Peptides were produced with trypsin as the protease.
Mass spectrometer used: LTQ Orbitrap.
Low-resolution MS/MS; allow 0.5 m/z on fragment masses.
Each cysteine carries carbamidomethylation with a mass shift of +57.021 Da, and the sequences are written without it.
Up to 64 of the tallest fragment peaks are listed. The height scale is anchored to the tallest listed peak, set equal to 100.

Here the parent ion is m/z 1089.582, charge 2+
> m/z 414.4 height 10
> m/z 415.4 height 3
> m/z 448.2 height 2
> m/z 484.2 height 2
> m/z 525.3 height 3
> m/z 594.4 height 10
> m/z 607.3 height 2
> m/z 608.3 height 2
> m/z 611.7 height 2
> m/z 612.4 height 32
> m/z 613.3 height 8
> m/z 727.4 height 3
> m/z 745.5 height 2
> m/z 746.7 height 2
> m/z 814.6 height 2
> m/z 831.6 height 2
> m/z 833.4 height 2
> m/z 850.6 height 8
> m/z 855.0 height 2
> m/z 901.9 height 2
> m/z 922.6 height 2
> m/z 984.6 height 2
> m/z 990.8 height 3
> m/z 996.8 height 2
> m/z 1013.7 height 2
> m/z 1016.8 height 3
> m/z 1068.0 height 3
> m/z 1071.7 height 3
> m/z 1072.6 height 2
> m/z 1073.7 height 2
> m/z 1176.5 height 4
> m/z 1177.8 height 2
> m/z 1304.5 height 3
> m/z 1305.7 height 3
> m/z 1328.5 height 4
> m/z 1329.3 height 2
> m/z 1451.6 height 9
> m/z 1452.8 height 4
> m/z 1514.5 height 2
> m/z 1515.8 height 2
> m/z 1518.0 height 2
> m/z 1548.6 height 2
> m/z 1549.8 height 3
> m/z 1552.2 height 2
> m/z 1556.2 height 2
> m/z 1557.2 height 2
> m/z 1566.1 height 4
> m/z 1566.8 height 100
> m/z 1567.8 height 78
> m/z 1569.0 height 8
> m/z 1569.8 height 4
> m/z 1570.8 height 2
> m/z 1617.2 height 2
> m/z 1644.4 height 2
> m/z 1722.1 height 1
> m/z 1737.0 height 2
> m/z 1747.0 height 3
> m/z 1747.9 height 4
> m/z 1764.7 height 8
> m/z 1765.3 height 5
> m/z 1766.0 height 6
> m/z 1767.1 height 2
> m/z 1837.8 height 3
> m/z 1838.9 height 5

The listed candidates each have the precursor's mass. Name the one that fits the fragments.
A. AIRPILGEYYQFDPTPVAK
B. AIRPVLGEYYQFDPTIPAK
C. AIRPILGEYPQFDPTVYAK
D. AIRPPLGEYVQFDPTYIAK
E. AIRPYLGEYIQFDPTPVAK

A, peptide AIRPILGEYYQFDPTPVAK. Number of matched b and y ions: 15 for A, 2 for B, 7 for C, 3 for D and 10 for E.

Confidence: 99%
Peak identities: 414.4 = y4; 612.4 = y6; 727.4 = y7; 1328.5 = y11; 1837.8 = y16; 850.6 = b8; 1176.5 = b10; 1304.5 = b11; 1451.6 = b12; 1566.8 = b13; 1764.7 = b15; 594.4 = y6-H2O; 1548.6 = b13-H2O; 1549.8 = b13-NH3; 1747.0 = b15-H2O; 1747.9 = b15-NH3; 415.4 = y4 M+1; 613.3 = y6 M+1; 1452.8 = b12 M+1; 1567.8 = b13 M+1